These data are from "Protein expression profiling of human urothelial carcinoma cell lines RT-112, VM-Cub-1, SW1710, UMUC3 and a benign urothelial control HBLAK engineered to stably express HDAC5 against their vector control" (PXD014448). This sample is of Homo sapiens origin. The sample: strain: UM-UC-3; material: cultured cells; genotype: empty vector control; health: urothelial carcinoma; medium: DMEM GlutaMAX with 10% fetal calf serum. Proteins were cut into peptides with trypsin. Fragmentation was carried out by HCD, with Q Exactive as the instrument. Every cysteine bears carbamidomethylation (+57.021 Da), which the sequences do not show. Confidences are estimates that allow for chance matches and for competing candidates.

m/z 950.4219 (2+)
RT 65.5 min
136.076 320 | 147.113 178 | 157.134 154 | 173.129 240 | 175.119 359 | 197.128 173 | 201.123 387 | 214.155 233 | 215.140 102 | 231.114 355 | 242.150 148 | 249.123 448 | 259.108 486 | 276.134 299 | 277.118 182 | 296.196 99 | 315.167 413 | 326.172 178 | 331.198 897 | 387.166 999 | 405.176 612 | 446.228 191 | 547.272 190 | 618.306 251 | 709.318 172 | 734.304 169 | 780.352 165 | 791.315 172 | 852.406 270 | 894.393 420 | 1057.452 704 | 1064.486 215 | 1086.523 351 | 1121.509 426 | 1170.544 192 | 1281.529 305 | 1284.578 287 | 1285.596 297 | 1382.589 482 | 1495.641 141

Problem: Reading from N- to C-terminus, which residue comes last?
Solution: That is lysine (K).

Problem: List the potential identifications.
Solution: EFQITCGPDSFATDPSK
How sure: confident
Competing matches: none found

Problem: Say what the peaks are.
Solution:
ion	m/z
y1	147.11
IT-H2O internal	197.13
QI-CO internal	214.16
IT internal	215.14
QI internal	242.15
a2	249.12
b2-H2O	259.11
FQ internal	276.13
b2	277.12
y3	331.20
b3-H2O	387.17
b3	405.18
y4	446.23
y5	547.27
y6	618.31
y8	852.41
y10	1064.49
y11	1121.51
y12	1281.53
y13	1382.59

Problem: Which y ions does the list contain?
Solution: y1, y3, y4, y5, y6, y8, y10, y11, y12 and y13.

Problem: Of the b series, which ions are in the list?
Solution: b2 and b3.